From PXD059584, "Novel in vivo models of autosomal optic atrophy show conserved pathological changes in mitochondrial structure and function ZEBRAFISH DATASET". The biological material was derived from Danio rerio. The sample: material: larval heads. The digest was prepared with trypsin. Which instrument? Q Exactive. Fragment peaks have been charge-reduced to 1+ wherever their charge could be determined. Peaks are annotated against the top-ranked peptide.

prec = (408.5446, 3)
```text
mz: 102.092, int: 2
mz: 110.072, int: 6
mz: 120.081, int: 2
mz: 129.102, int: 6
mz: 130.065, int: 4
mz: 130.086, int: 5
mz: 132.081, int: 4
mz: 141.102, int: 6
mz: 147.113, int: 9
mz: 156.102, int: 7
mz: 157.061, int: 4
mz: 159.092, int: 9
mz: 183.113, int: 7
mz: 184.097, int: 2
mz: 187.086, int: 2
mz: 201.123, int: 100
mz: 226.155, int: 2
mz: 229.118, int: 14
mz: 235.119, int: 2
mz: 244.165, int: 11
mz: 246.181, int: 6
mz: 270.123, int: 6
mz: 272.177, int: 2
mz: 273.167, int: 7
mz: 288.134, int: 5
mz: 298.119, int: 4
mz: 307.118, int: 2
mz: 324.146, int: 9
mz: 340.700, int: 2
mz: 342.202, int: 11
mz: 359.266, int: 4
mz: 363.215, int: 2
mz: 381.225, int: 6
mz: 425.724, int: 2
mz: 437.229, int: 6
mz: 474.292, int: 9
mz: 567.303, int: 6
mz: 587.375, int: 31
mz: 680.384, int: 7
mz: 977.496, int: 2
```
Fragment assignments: y1 (147.11), y2 (244.17), y3 (381.23), y4 (567.30), y5 (680.38), y5++ (340.70), b2 (229.12), y1-H2O (129.10), y1-NH3 (130.09), y2-H2O (226.16), y3-H2O (363.22), y7-H2O (977.50), a2 (201.12), internal HP (235.12), internal WH (324.15), internal LWH (437.23), immonium H (110.07), immonium W (159.09)
Peptide call: DIEWLWHPK 99%
Theoretical neutral mass: 1222.6135 Da | Error: -1.2 ppm | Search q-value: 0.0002 | Taxon: Danio rerio | Precursor neutral mass: 1222.612 Da